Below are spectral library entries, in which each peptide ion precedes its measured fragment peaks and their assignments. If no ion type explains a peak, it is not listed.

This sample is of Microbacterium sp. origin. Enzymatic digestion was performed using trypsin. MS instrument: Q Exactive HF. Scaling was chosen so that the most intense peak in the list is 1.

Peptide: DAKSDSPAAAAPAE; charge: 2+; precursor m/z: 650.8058
[141.102,0.19] <int(PA-28)>|[148.061,0.05] <y1>|[169.097,0.53] <int(PA)>|[219.098,0.16] <y2>|
[240.133,0.03] <int(PAA)>|[298.141,0.03] <b3-17>|[316.150,1.00] <y3>|[382.210,0.02] <int(PAAAA)>|
[384.188,0.01] <b4-18>|[387.187,0.11] <y4>|[402.198,0.02] <b4>|[422.197,0.05] <b9^2>|
[457.717,0.02] <b10^2>|[604.262,0.05] <b6>|[772.343,0.05] <b8>|[843.383,0.06] <b9>|
[914.421,0.10] <b10>|[967.450,0.07] <b11-18>|[985.458,0.23] <b11>
Estimated probability: 99%

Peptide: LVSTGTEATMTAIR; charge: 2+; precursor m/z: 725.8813
[175.120,0.12] <y1>|[185.165,0.82] <a2>|[213.159,0.45] <b2>|[692.378,0.16] <y6>|
[763.413,0.39] <y7>|[892.456,0.25] <y8>|[993.506,0.13] <y9>|[1050.526,0.46] <y10>|
[1151.568,0.11] <y11>|[1238.612,1.00] <y12>
Estimated probability: 99%

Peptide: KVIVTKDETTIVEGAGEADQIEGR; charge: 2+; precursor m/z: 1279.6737
[232.139,0.18] <y2>|[440.320,0.20] <b4>|[541.366,0.23] <b5>|[602.323,0.52] <y5>|
[669.468,0.25] <b6>|[788.393,0.18] <y7>|[913.536,0.22] <b8>|[974.460,0.21] <y9>|
[1102.513,0.90] <y11>|[1228.715,0.32] <b11>|[1231.542,0.66] <y12>|[1327.804,0.22] <b12>|
[1330.620,1.00] <y13>|[1443.698,0.28] <y14>|[1544.744,0.18] <y15>|[1645.791,0.22] <y16>|
[1774.839,0.54] <y17>|[1889.859,0.75] <y18>|[2017.954,0.28] <y19>|[2119.010,0.52] <y20>
Estimated probability: 99%